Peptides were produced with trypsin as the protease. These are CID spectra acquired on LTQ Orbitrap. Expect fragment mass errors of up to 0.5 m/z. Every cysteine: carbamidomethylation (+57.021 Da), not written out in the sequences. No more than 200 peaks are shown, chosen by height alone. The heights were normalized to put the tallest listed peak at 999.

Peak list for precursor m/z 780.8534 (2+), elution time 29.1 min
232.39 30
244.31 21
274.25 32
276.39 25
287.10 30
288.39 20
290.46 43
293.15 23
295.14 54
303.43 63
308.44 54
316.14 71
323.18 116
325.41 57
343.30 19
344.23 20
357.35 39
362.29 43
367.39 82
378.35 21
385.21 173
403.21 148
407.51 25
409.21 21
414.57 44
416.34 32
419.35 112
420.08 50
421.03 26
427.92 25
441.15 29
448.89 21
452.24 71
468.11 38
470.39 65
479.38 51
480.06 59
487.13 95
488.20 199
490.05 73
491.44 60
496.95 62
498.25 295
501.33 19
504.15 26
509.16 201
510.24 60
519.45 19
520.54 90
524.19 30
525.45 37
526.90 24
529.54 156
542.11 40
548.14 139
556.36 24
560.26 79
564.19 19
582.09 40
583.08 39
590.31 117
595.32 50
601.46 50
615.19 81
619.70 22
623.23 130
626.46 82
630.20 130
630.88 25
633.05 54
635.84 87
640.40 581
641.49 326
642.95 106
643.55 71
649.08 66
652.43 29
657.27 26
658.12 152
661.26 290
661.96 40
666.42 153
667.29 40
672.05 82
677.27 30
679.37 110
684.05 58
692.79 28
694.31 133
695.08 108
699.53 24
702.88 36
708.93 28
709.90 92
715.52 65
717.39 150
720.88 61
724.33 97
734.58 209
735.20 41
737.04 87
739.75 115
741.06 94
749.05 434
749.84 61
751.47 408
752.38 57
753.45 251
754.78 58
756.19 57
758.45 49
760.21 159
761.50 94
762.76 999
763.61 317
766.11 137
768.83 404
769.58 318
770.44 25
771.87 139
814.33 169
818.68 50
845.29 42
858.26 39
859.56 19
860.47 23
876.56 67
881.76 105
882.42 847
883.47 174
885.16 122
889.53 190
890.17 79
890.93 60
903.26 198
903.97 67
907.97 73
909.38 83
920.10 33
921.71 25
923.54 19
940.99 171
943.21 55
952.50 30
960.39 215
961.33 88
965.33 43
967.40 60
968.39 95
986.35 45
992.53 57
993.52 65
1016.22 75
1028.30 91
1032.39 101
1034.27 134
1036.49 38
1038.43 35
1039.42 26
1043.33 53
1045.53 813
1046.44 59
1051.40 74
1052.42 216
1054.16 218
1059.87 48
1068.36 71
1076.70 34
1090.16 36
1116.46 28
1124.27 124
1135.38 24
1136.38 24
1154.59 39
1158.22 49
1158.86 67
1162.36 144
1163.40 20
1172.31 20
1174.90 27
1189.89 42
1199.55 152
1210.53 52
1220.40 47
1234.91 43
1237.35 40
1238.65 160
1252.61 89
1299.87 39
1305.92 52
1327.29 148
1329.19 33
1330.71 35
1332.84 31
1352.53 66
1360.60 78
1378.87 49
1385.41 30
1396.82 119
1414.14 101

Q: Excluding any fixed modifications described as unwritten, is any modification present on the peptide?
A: Yes, it bears oxidation on M10.

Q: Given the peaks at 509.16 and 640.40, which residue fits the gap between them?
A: The difference is 131.24, which corresponds to methionine (M), residue mass 131.04.

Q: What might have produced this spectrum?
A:
1. EGTDLYLEMM[+15.9949]QSK [0.95]

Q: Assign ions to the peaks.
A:
* 344.23 = y3-H2O
* 362.29 = y3
* 385.21 = b4-H2O or y6²⁺
* 403.21 = b4
* 488.20 = a5
* 498.25 = b5-H2O
* 509.16 = y4
* 510.24 = y4 iso1
* 623.23 = y5-NH3
* 640.40 = y5
* 661.26 = b6-H2O
* 679.37 = b6
* 771.87 = p-H2O²⁺
* 882.42 = y7
* 883.47 = y7 iso1
* 1045.53 = y8
* 1046.44 = y8 iso1
* 1052.42 = b9
* 1199.55 = b10